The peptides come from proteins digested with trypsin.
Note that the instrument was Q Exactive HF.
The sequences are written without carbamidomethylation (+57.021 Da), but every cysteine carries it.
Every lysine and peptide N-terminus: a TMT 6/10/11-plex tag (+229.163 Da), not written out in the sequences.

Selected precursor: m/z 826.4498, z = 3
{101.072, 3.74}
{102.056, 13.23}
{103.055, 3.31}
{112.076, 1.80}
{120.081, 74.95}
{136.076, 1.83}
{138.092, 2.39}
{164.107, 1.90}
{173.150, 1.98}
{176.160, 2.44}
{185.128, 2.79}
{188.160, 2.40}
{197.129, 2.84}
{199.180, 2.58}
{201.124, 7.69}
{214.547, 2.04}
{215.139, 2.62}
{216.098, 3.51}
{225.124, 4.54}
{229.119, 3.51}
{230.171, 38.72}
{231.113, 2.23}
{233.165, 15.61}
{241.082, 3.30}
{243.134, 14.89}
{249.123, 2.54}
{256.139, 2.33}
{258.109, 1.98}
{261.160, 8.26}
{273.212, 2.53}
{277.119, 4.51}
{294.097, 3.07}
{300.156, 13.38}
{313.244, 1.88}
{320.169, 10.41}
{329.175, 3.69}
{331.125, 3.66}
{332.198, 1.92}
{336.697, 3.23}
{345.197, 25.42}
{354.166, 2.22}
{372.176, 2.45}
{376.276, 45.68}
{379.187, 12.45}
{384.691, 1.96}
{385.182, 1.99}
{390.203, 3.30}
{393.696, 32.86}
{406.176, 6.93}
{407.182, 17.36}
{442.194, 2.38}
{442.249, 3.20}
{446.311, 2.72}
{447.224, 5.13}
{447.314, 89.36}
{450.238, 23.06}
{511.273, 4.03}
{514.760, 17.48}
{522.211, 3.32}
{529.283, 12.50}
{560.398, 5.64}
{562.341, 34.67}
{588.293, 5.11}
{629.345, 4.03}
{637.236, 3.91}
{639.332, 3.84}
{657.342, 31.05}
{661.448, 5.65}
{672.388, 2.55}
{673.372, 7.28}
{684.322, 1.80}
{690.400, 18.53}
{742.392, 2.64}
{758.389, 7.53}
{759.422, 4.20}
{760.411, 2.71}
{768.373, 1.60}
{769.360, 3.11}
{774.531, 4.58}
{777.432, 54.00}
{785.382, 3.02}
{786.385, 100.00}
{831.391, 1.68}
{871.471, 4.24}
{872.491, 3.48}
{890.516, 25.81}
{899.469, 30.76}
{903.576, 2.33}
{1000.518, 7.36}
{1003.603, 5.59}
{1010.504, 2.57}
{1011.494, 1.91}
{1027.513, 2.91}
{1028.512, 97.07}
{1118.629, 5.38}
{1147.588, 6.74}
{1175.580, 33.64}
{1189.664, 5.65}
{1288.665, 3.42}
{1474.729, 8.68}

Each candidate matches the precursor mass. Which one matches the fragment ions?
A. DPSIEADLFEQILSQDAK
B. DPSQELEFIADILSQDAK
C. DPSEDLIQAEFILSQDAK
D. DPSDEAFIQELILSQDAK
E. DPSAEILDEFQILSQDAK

(B)

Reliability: 0.99
Fragment ions: 101.072 Imm-Q | 102.056 Imm-E | 120.081 Imm-F | 185.128 internal IA | 201.124 internal LS | 215.139 internal EL-CO | 216.098 internal SQ | 225.124 internal EL-H2O | 229.119 internal DI | 230.171 cleaved tag | 233.165 internal FI-CO | 243.134 internal EL | 249.123 internal EF-CO | 258.109 internal QE | 261.160 internal FI | 277.119 internal EF | 300.156 internal IAD | 331.125 internal SQD | 332.198 internal FIA | 336.697 y4-H2O++ | 345.197 b1 | 354.166 internal ELE-H2O | 372.176 internal ELE | 376.276 y1 | 390.203 internal LEF | 442.194 internal PSQE | 442.249 b2 | 447.224 internal FIAD | 447.314 y2 | 511.273 b3-H2O | 529.283 b3 | 562.341 y3 | 629.345 a4 | 639.332 b4-H2O | 657.342 b4 | 672.388 y4-H2O | 673.372 y4-NH3 | 684.322 internal PSQELE | 690.400 y4 | 758.389 a5 | 759.422 y5-H2O | 760.411 y5-NH3 | 768.373 b5-H2O | 769.360 b5-NH3 | 777.432 y5 | 786.385 b5 | 871.471 a6 | 890.516 y6 | 899.469 b6 | 1000.518 a7 | 1003.603 y7 | 1010.504 b7-H2O | 1011.494 b7-NH3 | 1028.512 b7 | 1118.629 y8 | 1147.588 a8 | 1175.580 b8 | 1189.664 y9 | 1288.665 b9 | 1474.729 b11